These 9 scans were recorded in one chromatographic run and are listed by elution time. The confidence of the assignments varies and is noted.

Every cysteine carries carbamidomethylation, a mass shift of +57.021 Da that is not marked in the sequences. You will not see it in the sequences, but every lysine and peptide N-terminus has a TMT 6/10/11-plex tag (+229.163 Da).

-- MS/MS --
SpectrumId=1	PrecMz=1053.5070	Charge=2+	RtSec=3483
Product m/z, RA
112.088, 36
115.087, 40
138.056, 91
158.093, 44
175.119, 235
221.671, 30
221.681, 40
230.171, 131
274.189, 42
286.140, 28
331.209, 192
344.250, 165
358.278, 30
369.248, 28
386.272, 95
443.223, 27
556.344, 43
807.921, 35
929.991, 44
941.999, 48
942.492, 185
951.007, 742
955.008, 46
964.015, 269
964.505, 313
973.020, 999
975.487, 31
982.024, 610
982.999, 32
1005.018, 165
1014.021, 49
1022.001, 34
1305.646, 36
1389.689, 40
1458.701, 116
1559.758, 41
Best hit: RTS(ph)M(ox)GGTQQQFVEGVR, probability 60%; alternatively RT(ph)SM(ox)GGTQQQFVEGVR, probability 25%
The fragments leave the site open.
Annotated peaks, assuming the first:
| m/z | ion |
|---|---|
| 175.119 | y1 |
| 331.209 | y3 |
| 230.171 | tag ion |
| 386.272 | b1 |
| 158.093 | y1-NH3 |
| 556.344 | b3-H3PO4 |
| 274.189 | y2 |
| 1305.646 | y12 |
| 112.088 | imm R-NH3 |
| 358.278 | a1 |
| 443.223 | y4-NH3 |

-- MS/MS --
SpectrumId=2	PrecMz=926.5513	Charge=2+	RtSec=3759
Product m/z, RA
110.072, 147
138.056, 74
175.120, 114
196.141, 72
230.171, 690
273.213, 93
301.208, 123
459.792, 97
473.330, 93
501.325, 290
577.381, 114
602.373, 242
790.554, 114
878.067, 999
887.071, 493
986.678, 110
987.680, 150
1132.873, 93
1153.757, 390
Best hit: ATVTPS(ph)PVKGK, probability 99%
Molecular formula: C72[13C]12H146N16[15N]3O24P
Annotated peaks:
| m/z | ion |
|---|---|
| 230.171 | tag ion |
| 501.325 | b3 |
| 602.373 | b4 |
| 301.208 | b1 |
| 790.554 | y3 |
| 986.678 | y5 |
| 473.330 | a3 |
| 273.213 | a1 |

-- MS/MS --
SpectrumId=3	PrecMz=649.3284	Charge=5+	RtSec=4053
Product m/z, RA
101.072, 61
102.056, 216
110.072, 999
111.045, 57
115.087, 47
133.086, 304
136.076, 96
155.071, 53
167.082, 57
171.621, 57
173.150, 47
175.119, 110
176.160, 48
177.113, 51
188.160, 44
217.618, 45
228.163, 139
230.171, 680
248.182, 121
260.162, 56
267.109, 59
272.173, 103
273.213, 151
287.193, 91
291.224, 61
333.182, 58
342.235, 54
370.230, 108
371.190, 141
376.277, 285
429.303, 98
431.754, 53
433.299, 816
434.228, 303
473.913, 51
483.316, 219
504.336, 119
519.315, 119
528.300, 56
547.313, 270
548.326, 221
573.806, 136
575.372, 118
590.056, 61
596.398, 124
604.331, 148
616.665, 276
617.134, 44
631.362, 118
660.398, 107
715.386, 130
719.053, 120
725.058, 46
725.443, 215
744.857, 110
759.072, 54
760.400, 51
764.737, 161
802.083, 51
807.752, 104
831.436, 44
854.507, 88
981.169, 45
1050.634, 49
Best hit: GM(ox)IIEHEGDRPAS(ph)KTEIEM(ox)DGK, probability 50%; alternatively GM(ox)IIEHEGDRPASKT(ph)EIEM(ox)DGK, probability 40%
The fragments leave the site open.
Annotated peaks, assuming the first:
| m/z | ion |
|---|---|
| 110.072 | imm H |
| 433.299 | y2 |
| 230.171 | tag ion |
| 434.228 | b2 |
| 376.277 | y1 |
| 547.313 | b3 |
| 548.326 | y3 |
| 483.316 | b3-CH4SO |
| 102.056 | imm E |
| 725.443 | b5-CH4SO |
| 596.398 | b4-CH4SO |
| 519.315 | a3 |
| 631.362 | y4-CH4SO |
| 370.230 | b2-CH4SO |
| 660.398 | b4 |
| 287.193 | b1 |

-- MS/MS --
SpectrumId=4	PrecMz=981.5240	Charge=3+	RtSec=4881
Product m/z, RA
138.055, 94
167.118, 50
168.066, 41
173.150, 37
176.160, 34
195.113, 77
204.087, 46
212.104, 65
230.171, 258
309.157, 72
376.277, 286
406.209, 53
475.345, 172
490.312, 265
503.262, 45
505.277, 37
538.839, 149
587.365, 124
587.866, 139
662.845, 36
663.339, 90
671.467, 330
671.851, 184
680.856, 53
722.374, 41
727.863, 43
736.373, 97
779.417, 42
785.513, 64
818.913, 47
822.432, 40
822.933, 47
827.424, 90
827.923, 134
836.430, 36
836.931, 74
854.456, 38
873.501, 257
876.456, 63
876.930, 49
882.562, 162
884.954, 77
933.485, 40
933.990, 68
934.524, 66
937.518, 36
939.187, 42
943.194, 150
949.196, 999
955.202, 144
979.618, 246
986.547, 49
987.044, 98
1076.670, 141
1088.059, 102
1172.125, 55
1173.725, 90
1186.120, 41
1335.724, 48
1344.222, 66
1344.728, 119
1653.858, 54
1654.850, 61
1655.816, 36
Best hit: TGIRTDS(ph)REDEISPPPPNPVVK, probability 60%; alternatively TGIRTDSREDEIS(ph)PPPPNPVVK, probability 35%
The fragments leave the site open.
Annotated peaks, assuming the first:
| m/z | ion |
|---|---|
| 671.467 | y4 |
| 376.277 | y1 |
| 490.312 | y7 2+ |
| 230.171 | tag ion |
| 873.501 | b6 |
| 979.618 | y7 |
| 671.851 | b10-H3PO4 2+ |
| 475.345 | y2 |
| 882.562 | y6 |
| 538.839 | y8 2+ |
| 1076.670 | y8 |
| 587.866 | y9 2+ isotope |
| 587.365 | y9 2+ |
| 987.044 | y16-H3PO4 2+ isotope |
| 736.373 | b11-H3PO4 2+ |
| 1173.725 | y9 |
| 884.954 | b14-H3PO4 2+ |
| 195.113 | internal PP |
| 309.157 | internal PPN |
| 933.990 | b15-H3PO4 2+ isotope |
| 212.104 | internal PN |
| 785.513 | y5 |
| 406.209 | internal PPPN |
| 167.118 | internal PP-CO |
| 986.547 | y16-H3PO4 2+ |
| 503.262 | internal PPPPN |
| 933.485 | b15-H3PO4 2+ |
| 505.277 | internal PPNPV |
| 836.430 | b13-H3PO4 2+ |

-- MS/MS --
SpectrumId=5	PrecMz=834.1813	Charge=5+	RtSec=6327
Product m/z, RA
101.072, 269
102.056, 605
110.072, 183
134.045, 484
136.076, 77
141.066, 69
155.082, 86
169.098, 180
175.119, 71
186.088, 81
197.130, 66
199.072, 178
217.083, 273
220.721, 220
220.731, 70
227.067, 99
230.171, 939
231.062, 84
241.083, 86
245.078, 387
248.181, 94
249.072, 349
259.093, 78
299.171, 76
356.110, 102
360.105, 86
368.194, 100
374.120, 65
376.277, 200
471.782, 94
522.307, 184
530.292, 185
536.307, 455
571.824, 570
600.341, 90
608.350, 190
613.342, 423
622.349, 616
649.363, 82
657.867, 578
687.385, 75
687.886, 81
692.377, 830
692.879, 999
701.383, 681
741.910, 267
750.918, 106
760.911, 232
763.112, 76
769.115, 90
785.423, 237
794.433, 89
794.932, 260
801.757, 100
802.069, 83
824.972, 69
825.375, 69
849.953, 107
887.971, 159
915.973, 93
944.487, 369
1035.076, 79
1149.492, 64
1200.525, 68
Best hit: NRLTVEEATASVSEGGGLQGIS(ph)M(ox)KDSDEEDEEDD, probability 40%; alternatively NRLTVEEATASVSEGGGLQGISM(ox)KDS(ph)DEEDEEDD, probability 40%; alternatively NRLTVEEATAS(ph)VSEGGGLQGISM(ox)KDSDEEDEEDD, probability 5%
The fragments leave the site open.
Annotated peaks, assuming the first:
| m/z | ion |
|---|---|
| 692.879 | b11-H2O 2+ isotope |
| 230.171 | tag ion |
| 692.377 | b11-H2O 2+ |
| 701.383 | b11 2+ |
| 622.349 | b9 2+ |
| 102.056 | imm E |
| 657.867 | b10 2+ |
| 571.824 | b8 2+ |
| 134.045 | y1 |
| 536.307 | b7 2+ |
| 613.342 | b9-H2O 2+ |
| 245.078 | internal DE |
| 944.487 | b17 2+ |
| 249.072 | y2 |
| 217.083 | internal SE |
| 101.072 | imm Q |
| 741.910 | b12-H2O 2+ |
| 785.423 | b13-H2O 2+ |
| 199.072 | internal SE-H2O |
| 849.953 | b14-H2O 2+ |
| 750.918 | b12 2+ |
| 356.110 | internal DEE-H2O |
| 227.067 | internal DE-H2O |
| 471.782 | b6 2+ |
| 915.973 | b16 2+ |
| 794.433 | b13 2+ |
| 241.083 | internal EE-H2O |
| 360.105 | y3-H2O |
| 231.062 | y2-H2O |
| 186.088 | internal QG |
| 259.093 | internal EE |
| 299.171 | internal GLQ |
| 374.120 | internal DEE |

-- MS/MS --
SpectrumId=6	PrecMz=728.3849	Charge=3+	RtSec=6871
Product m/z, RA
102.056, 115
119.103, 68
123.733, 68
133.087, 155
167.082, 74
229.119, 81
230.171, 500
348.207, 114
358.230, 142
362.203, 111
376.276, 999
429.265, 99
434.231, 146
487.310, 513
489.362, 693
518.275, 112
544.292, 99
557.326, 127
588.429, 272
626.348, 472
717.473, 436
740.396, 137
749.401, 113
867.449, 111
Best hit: QAQS(ph)PSGVSSEVEVLK, probability 98%
Molecular formula: C85[13C]8H158N21[15N]2O34P
Annotated peaks:
| m/z | ion |
|---|---|
| 376.276 | y1 |
| 489.362 | y2 |
| 230.171 | tag ion |
| 626.348 | b4-H3PO4 |
| 717.473 | y4 |
| 588.429 | y3 |
| 358.230 | b1 |
| 557.326 | b3 |
| 102.056 | imm E |
| 867.449 | b7-H3PO4 |
| 429.265 | b2 |
| 229.119 | internal EV |

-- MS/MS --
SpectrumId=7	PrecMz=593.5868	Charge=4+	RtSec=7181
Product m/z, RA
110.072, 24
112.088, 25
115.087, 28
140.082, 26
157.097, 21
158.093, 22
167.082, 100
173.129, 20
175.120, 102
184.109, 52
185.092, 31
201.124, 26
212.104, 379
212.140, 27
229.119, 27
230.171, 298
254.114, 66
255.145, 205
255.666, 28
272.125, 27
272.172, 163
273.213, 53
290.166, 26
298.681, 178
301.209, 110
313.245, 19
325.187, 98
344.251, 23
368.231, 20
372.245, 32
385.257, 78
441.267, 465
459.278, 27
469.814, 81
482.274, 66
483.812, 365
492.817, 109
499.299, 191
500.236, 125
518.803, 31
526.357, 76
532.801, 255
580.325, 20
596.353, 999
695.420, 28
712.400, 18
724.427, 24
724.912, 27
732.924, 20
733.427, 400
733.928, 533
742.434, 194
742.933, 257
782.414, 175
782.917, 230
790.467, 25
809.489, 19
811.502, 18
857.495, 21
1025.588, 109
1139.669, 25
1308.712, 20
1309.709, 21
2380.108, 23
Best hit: AAS(ph)PAKPSSLDLVPNLPR, probability 70%; alternatively AASPAKPSS(ph)LDLVPNLPR, probability 15%; alternatively AASPAKPS(ph)SLDLVPNLPR, probability 10%
The fragments leave the site open.
Annotated peaks, assuming the first:
| m/z | ion |
|---|---|
| 596.353 | y5 |
| 733.928 | b11-H3PO4 2+ isotope |
| 441.267 | b3-H3PO4 |
| 733.427 | b11-H3PO4 2+ |
| 212.104 | internal PN |
| 483.812 | b6-H3PO4 2+ |
| 230.171 | tag ion |
| 532.801 | b6 2+ |
| 782.917 | b11 2+ isotope |
| 255.145 | y2-NH3 |
| 499.299 | y4 |
| 298.681 | y5 2+ |
| 782.414 | b11 2+ |
| 272.172 | y2 |
| 500.236 | internal PSSLD |
| 301.209 | b1 |
| 175.120 | y1 |
| 167.082 | internal PS-H2O |
| 325.187 | internal PNL |
| 385.257 | y3 |
| 526.357 | internal PAK |
| 254.114 | internal PSS-H2O |
| 482.274 | y4-NH3 |
| 273.213 | a1 |
| 184.109 | internal PN-CO |
| 372.245 | b2 |
| 185.092 | internal PS |
| 695.420 | y6 |
| 272.125 | internal PSS |
| 229.119 | internal LD |
| 201.124 | internal SL |
| 290.166 | y5-NH3 2+ |
| 112.088 | imm R-NH3 |
| 344.251 | a2 |
| 158.093 | y1-NH3 |
| 157.097 | internal PS-CO |
| 173.129 | internal SL-CO |
| 368.231 | y3-NH3 |

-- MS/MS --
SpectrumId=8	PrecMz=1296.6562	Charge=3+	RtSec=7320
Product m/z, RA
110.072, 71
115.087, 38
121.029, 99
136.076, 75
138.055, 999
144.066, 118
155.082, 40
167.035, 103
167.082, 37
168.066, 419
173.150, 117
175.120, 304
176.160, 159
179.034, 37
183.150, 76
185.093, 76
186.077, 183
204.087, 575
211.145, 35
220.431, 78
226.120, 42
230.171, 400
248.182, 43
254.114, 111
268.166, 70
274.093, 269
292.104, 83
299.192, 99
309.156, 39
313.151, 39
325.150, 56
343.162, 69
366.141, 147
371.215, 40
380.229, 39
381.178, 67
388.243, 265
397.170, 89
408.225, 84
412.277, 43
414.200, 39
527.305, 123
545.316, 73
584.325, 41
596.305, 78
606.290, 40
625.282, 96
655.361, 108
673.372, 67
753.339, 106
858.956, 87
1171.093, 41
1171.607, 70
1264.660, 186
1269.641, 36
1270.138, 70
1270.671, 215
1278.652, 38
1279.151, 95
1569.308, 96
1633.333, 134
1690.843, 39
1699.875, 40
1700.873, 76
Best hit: S(ph)LDGAPIGVVDQSPPGEGSVPGPGVISYTTIQDGRR, probability 60%
Annotated peaks:
| m/z | ion |
|---|---|
| 230.171 | tag ion |
| 175.120 | y1 |
| 388.243 | y3 |
| 527.305 | b3-H3PO4 |
| 655.361 | b5-H3PO4 |
| 753.339 | b5 |
| 625.282 | b3 |
| 397.170 | b1 |
| 858.956 | y16 2+ |
| 1700.873 | y16-NH3 isotope |
| 136.076 | imm Y |
| 1270.138 | y25-NH3 2+ isotope |
| 412.277 | b2-H3PO4 |
| 584.325 | b4-H3PO4 |
| 371.215 | y3-NH3 |
| 1699.875 | y16-NH3 |
| 1269.641 | y25-NH3 2+ |

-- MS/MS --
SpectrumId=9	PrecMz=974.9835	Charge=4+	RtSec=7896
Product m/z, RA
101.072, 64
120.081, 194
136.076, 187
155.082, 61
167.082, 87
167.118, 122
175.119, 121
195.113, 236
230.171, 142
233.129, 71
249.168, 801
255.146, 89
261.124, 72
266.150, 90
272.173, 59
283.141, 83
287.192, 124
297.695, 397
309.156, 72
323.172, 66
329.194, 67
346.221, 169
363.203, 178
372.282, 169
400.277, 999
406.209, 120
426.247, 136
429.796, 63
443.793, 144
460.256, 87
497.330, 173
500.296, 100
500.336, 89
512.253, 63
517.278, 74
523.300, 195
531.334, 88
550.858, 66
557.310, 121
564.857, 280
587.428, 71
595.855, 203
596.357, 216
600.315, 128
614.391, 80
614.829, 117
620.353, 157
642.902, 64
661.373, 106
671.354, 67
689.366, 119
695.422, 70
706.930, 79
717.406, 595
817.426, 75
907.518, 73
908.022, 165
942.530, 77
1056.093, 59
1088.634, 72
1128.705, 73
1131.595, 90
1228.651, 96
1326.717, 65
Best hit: GIPPPPQTAPPPPPAPYYFDSGPPPTFS(ph)PPPPPGR, probability 75%; alternatively GIPPPPQTAPPPPPAPYYFDSGPPPT(ph)FSPPPPPGR, probability 15%
The fragments leave the site open.
Annotated peaks, assuming the first:
| m/z | ion |
|---|---|
| 400.277 | b2 |
| 717.406 | y7 |
| 523.300 | y5 |
| 120.081 | imm F |
| 136.076 | imm Y |
| 363.203 | internal APPP |
| 497.330 | b3 |
| 372.282 | a2 |
| 620.353 | y6 |
| 230.171 | tag ion |
| 426.247 | y4 |
| 287.192 | b1 |
| 557.310 | internal PPPPPA |
| 175.119 | y1 |
| 614.829 | y12-H3PO4 2+ |
| 1228.651 | y12-H3PO4 |
| 266.150 | internal APP |
| 1131.595 | y11-H3PO4 |
| 460.256 | internal PPPPA |
| 517.278 | internal PPPPQ |
| 1088.634 | b9 |
| 329.194 | y3 |
| 323.172 | internal PPQ |
| 101.072 | imm Q |

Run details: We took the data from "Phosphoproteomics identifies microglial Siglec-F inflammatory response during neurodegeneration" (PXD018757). Sample species: Mus musculus. Urea lysis, trypsin digestion, TMT 6/10-plex labelling, pTyr IP plus IMAC, pSer/pThr motif IP, high-pH fractionation, Fe-NTA; nanoLC-MS/MS on Q Exactive Plus/HF-X Orbitrap, HCD. Experimental condition: method: TMT labelled, phosphopeptide enrichment, LC-MS/MS. Digestion enzyme: trypsin. These are HCD spectra.